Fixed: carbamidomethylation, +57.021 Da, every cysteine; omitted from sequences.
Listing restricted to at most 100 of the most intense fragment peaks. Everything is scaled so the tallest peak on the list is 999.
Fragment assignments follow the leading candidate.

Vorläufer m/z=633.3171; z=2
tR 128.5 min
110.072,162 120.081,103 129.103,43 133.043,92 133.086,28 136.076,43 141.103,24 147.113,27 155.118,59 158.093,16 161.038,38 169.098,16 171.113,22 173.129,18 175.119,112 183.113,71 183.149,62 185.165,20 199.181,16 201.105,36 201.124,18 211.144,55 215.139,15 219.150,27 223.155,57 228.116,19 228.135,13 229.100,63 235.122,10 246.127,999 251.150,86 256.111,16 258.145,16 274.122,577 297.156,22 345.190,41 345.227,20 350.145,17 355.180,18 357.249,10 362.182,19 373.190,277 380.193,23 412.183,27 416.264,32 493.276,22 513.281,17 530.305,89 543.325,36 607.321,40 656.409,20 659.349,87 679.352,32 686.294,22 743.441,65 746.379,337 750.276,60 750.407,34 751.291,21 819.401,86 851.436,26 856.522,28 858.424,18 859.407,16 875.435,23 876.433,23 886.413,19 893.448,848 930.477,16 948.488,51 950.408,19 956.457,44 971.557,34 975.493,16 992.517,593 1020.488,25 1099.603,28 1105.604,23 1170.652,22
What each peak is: 175.119: y1+ | 345.227: y3+ | 416.264: y4+ | 530.305: y5+ | 659.349: y6+ | 746.379: y7+ | 893.448: y8+ | 992.517: y9+ | 1105.604: y10+ | 274.122: b2+ | 373.190: b3+ | 158.093: y1-NH3+ | 513.281: y5-NH3+ | 875.435: y8-H2O+ | 975.493: y9-NH3+ | 256.111: b2-H2O+ | 355.180: b3-H2O+ | 133.043: a1+ | 246.127: a2+ | 171.113: internal GI | 120.081: imm F | 876.433: y8-H2O+ 13C
Call: CLVFSENAGIR [secure]
Modified residues: only the fixed ones | Molecular formula: C54H88N16O17S | Monoisotopic mass: 1264.6234 Da | Mass error: -3.0 ppm | Bonds covered: 9 of 10 | Precursor neutral mass: 1264.620 Da | Residues whose order the peaks leave open: G9-I10

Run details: The sample is from Homo sapiens. Recorded for this sample: strain: HEK293T; material: cells; method: Q Exactive, data-dependent MS/MS. The proteins underwent trypsin digestion. Fragment ions were generated by HCD.